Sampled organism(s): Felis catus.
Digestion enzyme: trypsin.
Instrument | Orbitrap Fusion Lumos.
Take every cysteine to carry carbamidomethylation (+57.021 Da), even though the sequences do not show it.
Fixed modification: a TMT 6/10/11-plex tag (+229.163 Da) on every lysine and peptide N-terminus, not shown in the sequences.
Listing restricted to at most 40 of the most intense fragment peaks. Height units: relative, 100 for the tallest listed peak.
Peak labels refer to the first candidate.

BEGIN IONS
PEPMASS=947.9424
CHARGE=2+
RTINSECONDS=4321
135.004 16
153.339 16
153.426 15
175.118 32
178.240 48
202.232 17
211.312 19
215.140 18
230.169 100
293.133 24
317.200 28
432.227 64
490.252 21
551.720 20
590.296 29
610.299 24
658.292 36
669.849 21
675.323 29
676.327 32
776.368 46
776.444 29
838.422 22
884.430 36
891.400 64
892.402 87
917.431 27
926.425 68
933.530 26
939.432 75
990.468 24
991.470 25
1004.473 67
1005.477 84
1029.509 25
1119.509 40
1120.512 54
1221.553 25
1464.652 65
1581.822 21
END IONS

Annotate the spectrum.
175.118 -> y1 +R, 675.323 -> y6, 1004.473 -> y9 +VET, 317.200 -> b1 +S, 432.227 -> b2 +D, 590.296 -> b4 +GT, 776.368 -> b5 +W, 891.400 -> b6 +D, 990.468 -> b7 +V, 1119.509 -> b8 +E, 658.292 -> y6-NH3, 939.432 -> precursor-NH3^2, 230.169 -> cleaved tag, 991.470 -> b7 13C, 1005.477 -> y9 13C, 1120.512 -> b8 13C

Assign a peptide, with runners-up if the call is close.
SDGTWDVETPQGSMR (confidence 99%)

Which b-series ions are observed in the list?
b1, b2, b4, b5, b6, b7 and b8.

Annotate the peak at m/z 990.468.
Ion b7 is the peak at m/z 990.468: the first 7 residues (SDGTWDV), charge 1+.

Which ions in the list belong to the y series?
y1, y6 and y9.

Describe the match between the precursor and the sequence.
Calc. m/z 947.9438, error -1.4 ppm.